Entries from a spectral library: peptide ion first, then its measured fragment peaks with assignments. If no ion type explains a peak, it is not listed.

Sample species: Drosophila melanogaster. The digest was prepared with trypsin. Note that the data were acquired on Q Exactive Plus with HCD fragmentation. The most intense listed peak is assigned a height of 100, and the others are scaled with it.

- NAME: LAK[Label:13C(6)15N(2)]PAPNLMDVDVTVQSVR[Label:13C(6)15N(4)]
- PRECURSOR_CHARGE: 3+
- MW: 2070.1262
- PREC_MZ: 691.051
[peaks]
moz=185.1280 height=22 assignment=b(2)
moz=187.1079 height=21 assignment=internal SV
moz=201.1236 height=13 assignment=internal VT
moz=215.1029 height=19 assignment=internal DV
moz=353.2186 height=15 assignment=y(3)-H2O
moz=371.2280 height=18 assignment=y(3)
moz=407.2577 height=17 assignment=b(8)++
moz=489.3282 height=13 assignment=b(5)
moz=499.2868 height=42 assignment=y(4)
moz=530.2925 height=15 assignment=b(10)++
moz=598.3554 height=42 assignment=y(5)
moz=699.4033 height=100 assignment=y(6)
moz=700.4188 height=41 assignment=b(7)
moz=798.4717 height=41 assignment=y(7)
moz=813.5080 height=32 assignment=b(8)
moz=913.4989 height=91 assignment=y(8)
moz=1012.5682 height=23 assignment=y(9)
moz=1059.5759 height=28 assignment=b(10)
moz=1127.5944 height=47 assignment=y(10)
moz=1273.6724 height=14 assignment=b(12)
Assignment confidence: 99%

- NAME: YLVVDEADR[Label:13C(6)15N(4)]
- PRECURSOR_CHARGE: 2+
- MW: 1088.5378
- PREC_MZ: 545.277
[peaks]
moz=84.0451 height=8 assignment=Imm-E-H2O
moz=86.0972 height=77 assignment=Imm-L/I
moz=102.0555 height=9 assignment=Imm-E
moz=136.0760 height=75 assignment=Imm-Y
moz=185.1277 height=18 assignment=y(1)
moz=249.1601 height=100 assignment=a(2)
moz=277.1551 height=75 assignment=b(2)
moz=376.2229 height=11 assignment=b(3)
moz=500.2351 height=14 assignment=y(4)
moz=615.2619 height=33 assignment=y(5)
moz=714.3303 height=57 assignment=y(6)
moz=813.3987 height=76 assignment=y(7)
Assignment confidence: 99%

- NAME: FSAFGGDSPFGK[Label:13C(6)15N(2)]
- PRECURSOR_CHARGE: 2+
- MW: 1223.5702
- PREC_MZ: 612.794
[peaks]
moz=120.0812 height=100 assignment=Imm-F
moz=191.1181 height=16 assignment=internal AF-CO
moz=207.1131 height=34 assignment=a(2)
moz=212.1487 height=7 assignment=y(2)
moz=217.0975 height=43 assignment=b(2)-H2O
moz=219.1131 height=8 assignment=internal AF
moz=235.1080 height=24 assignment=b(2)
moz=288.1345 height=50 assignment=b(3)-H2O
moz=306.1450 height=16 assignment=b(3)
moz=456.2699 height=18 assignment=y(4)
moz=460.2240 height=9 assignment=y(9)++
moz=543.3024 height=15 assignment=y(5)
moz=715.3506 height=14 assignment=y(7)
moz=772.3721 height=72 assignment=y(8)
moz=919.4376 height=37 assignment=y(9)
moz=990.4778 height=27 assignment=y(10)
moz=1077.5100 height=14 assignment=y(11)
Assignment confidence: 99%

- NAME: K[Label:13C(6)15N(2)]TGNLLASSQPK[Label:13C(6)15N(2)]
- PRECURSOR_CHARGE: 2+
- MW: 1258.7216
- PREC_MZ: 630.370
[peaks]
moz=87.0560 height=13 assignment=Imm-N
moz=137.1167 height=100 assignment=y(1)-H2O
moz=155.1273 height=13 assignment=y(1)
moz=234.1695 height=14 assignment=y(2)-H2O
moz=238.1641 height=11 assignment=b(2)
moz=252.1801 height=96 assignment=y(2)
moz=273.1195 height=13 assignment=internal TGN
moz=374.1689 height=11 assignment=internal ASSQ
moz=392.2032 height=12 assignment=b(4)-NH3
moz=554.3055 height=12 assignment=y(5)
moz=621.3619 height=57 assignment=precursor-H2O++
moz=625.3398 height=30 assignment=y(6)
moz=635.3986 height=11 assignment=b(6)
moz=738.4247 height=33 assignment=y(7)
moz=990.5456 height=10 assignment=b(10)-H2O
moz=1008.5590 height=30 assignment=b(10)
moz=1022.5740 height=32 assignment=y(10)
moz=1123.6202 height=42 assignment=y(11)
Assignment confidence: 99%